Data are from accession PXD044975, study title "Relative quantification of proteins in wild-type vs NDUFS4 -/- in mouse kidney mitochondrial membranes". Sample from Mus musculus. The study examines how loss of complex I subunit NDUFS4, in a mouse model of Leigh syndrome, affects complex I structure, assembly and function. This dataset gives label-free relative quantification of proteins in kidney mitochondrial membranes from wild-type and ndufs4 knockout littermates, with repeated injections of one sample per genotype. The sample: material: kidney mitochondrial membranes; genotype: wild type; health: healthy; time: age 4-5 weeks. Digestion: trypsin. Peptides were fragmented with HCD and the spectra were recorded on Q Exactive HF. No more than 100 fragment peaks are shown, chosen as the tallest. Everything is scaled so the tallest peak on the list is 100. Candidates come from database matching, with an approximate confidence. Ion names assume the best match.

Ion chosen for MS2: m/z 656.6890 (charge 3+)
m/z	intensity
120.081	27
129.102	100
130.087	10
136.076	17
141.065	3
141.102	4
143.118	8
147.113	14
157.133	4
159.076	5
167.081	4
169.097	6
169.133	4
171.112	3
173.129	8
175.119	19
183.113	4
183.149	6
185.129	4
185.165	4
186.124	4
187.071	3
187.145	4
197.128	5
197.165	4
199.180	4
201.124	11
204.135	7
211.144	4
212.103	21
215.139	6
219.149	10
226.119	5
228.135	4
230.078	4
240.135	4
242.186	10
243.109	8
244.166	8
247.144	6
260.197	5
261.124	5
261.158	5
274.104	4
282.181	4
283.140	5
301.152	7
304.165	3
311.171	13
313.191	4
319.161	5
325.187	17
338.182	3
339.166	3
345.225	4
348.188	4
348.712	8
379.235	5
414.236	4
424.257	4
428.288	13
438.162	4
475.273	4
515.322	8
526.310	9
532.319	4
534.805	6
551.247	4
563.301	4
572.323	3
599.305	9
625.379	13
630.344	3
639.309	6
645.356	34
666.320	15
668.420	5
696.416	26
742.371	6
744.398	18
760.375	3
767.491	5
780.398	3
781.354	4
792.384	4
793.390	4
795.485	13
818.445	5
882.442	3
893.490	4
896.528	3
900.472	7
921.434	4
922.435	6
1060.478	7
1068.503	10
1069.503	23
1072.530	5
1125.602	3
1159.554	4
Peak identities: y1 = 147.113 | y2 = 260.197 | y4 = 428.288 | y5 = 515.322 | y6 = 630.344 | y7 = 744.398 | y9 = 900.472 | y11 = 1072.530 | b5 = 526.310 | b6 = 625.379 | b6(2+) = 313.191 | b7 = 696.416 | b7(2+) = 348.712 | b8 = 795.485 | b9 = 896.528 | b12 = 1125.602 | b12(2+) = 563.301 | y1-18 = 129.102 | y1-17 = 130.087 | y2-18 = 242.186 | a7 = 668.420 | a8 = 767.491 | GDG internal = 230.078 | TGD internal = 274.104 | PAL internal = 282.181
ID: RQGAIVAVTGDGVNDSPALK 99%
Elemental formula: C83H142N26O29
Cleavages seen: 13 of 19
Neutral mass: 1967.045 Da
Peptide ends: one end was not made by the enzyme
Residues the ladder does not order: R1-I5, G10-D11, P17-A18